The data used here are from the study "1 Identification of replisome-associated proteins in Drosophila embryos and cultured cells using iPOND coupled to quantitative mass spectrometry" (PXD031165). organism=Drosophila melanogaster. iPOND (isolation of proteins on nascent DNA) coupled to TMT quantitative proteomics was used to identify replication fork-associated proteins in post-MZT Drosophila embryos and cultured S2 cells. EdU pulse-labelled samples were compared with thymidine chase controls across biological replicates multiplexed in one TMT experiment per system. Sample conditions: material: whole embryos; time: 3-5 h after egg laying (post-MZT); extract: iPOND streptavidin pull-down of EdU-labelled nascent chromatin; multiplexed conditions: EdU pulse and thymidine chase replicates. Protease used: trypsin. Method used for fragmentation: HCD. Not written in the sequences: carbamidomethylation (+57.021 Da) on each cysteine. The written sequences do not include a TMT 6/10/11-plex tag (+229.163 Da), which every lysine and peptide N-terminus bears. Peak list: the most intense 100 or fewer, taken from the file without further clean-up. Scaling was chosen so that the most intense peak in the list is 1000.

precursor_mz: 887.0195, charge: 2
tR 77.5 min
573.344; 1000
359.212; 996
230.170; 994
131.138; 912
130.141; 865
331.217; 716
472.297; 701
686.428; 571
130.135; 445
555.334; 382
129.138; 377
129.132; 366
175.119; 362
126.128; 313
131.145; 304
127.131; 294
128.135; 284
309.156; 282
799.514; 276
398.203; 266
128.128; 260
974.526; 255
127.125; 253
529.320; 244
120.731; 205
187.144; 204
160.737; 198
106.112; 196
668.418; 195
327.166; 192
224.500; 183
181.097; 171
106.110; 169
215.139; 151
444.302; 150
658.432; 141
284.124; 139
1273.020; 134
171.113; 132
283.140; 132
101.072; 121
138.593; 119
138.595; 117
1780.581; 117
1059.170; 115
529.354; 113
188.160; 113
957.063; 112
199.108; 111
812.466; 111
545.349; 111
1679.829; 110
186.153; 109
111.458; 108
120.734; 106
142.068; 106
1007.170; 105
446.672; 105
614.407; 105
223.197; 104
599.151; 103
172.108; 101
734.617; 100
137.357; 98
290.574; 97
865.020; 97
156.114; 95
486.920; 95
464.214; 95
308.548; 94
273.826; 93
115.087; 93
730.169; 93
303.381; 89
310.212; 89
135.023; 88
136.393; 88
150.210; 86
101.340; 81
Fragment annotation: imm Q at 101.072, reporter at 126.128, reporter at 127.125, reporter at 127.131, reporter at 128.128, reporter at 128.135, reporter at 129.132, reporter at 129.138, reporter at 130.135, reporter at 130.141, reporter at 131.138, reporter at 131.145, PT-CO internal at 171.113, y1+ at 175.119, PT-H2O internal at 181.097, LT-CO internal at 187.144, PT internal at 199.108, LT internal at 215.139, tag ion at 230.170, PTQ-H2O internal at 309.156, PTQ internal at 327.166, a1+ at 331.217, b1+ at 359.212, PTQA internal at 398.203, a2+ at 444.302, b2+ at 472.297, a3+ at 545.349, b3-H2O+ at 555.334, b3+ at 573.344, a4+ at 658.432, b4-H2O+ at 668.418, b4+ at 686.428, b5+ at 799.514, y9+ at 974.526
Proposed sequence: ELTIIPTQATSTIR
Probability correct: 90%
PTMs: only the fixed ones
Molecular formula: C75[13C]4H138N19[15N]O25
Precursor error: -0.1 ppm
Bond coverage: 6 of 13
Taxon: Drosophila melanogaster
Residues the ladder does not order: P6-I13